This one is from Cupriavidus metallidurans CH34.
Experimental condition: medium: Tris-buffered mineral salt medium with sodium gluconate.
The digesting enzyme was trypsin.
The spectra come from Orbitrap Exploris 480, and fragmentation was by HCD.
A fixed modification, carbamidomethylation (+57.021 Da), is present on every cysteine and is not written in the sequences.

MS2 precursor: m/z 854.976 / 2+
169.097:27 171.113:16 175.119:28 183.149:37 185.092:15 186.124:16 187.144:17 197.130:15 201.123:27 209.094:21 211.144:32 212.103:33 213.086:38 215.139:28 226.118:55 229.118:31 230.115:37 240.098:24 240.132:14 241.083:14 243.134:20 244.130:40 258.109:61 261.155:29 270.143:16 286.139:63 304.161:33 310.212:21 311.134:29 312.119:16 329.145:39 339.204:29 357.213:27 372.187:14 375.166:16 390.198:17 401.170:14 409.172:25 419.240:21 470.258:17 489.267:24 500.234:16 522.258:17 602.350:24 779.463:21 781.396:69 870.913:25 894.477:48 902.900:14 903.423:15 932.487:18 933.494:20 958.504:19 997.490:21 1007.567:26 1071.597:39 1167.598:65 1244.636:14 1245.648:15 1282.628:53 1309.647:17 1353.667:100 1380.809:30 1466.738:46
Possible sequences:
- QEAPLVLEQVLVENK, probability 0.99
Modifications: none
Theoretical neutral mass: 1707.9407 Da
Backbone bonds with an ion: 7 of 14
Source protein: DUF2059 domain-containing protein (Rmet_0714, Q1LQH6)
Neutral mass: 1707.937 Da
Order not fixed by the main ion series: Q1-E2, P4-V6, L7-V10, N14-K15
Annotated peaks: y2 261.155, y3 390.198, y4 489.267, y5 602.350, y9 1071.597, y12 1380.809, b2 258.109, b3 329.145, y2-NH3 244.130, y3-H2O 372.187, b2-H2O 240.098, b2-NH3 241.083, b3-H2O 311.134, b3-NH3 312.119, b4-NH3 409.172, b5-NH3 522.258, a2 230.115, int PLV 310.212, int VLEQ 470.258